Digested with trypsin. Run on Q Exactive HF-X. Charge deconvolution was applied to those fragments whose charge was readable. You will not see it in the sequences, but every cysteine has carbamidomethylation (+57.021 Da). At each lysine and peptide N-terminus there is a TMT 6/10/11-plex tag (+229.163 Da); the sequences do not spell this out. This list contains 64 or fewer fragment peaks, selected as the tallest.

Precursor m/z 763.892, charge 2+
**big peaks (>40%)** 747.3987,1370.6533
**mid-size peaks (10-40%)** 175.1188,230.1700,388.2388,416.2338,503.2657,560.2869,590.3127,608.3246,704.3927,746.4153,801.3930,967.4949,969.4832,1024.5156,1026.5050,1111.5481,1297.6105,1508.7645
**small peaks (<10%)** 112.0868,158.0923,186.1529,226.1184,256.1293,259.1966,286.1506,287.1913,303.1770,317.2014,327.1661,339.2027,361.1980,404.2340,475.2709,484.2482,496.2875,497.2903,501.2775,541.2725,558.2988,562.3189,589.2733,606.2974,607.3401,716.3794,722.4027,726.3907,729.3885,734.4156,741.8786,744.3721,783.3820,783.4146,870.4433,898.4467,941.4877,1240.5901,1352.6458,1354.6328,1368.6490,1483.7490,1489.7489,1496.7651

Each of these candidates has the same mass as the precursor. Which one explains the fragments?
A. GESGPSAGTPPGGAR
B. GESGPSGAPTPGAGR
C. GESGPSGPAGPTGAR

C: GESGPSGPAGPTGAR. Matching b and y ions: 15 for A, 19 for B and 21 for C.

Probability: 99%
Ions assigned:
112.0868 imm. R-NH3
158.0923 y1-NH3
175.1188 y1
226.1184 int GPA
230.1700 intact tag
256.1293 int GPT
259.1966 a1
286.1506 y3-NH3
287.1913 b1
303.1770 y3
327.1661 int AGPT
388.2388 a2
416.2338 b2
475.2709 a3
484.2482 y11²⁺
501.2775 y5
503.2657 b3
541.2725 y6-NH3
558.2988 y6
560.2869 b4
716.3794 a6
726.3907 y8
744.3721 b6
783.3820 b7-H2O
783.4146 y9
801.3930 b7
870.4433 y10
898.4467 b8
941.4877 a9
967.4949 y11
969.4832 b9
1024.5156 y12
1026.5050 b10
1111.5481 y13
1240.5901 y14